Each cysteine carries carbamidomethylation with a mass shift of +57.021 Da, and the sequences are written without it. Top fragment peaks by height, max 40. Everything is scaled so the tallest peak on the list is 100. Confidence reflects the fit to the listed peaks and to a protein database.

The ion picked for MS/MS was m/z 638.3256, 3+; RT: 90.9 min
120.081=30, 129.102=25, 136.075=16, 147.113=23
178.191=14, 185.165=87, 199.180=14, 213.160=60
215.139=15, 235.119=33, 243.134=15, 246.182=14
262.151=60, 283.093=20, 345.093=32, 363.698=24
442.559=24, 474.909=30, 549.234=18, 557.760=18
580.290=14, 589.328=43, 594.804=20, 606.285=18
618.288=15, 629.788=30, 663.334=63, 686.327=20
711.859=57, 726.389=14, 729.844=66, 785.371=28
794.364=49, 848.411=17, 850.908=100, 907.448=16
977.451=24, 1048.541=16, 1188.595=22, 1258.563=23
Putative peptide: VLLESIGSHEELTQDSR
P(correct): 99%
Calculated mass: 1911.9538 Da
Backbone bonds with an ion: 11 of 16
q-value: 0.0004
From protein: Receptor-type tyrosine-protein phosphatase eta (PTPRJ, Q12913)
Measured neutral mass: 1911.955 Da
Residues whose order the peaks leave open: G7-S8, E11-L12, T13-D15, S16-R17
Labelled peaks: 262.151 -> y2, 606.285 -> y5, 848.411 -> y7, 977.451 -> y8, 557.760 -> y9 2+, 1258.563 -> y11, 629.788 -> y11 2+, 686.327 -> y12 2+, 729.844 -> y13 2+, 794.364 -> y14 2+, 850.908 -> y15 2+, 907.448 -> y16 2+, 213.160 -> b2, 185.165 -> a2, 215.139 -> int LT, 243.134 -> int LE

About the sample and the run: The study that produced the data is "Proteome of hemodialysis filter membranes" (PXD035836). Sample source (organism): Homo sapiens. Conditions of this sample: material: hemodialysis membrane eluate; clinical group: end stage renal disease; treatment: hemodialysis; extract: chaotropic buffer elution; method: Orbitrap Fusion Lumos. The digesting enzyme was trypsin. The technique used to fragment the peptides was HCD.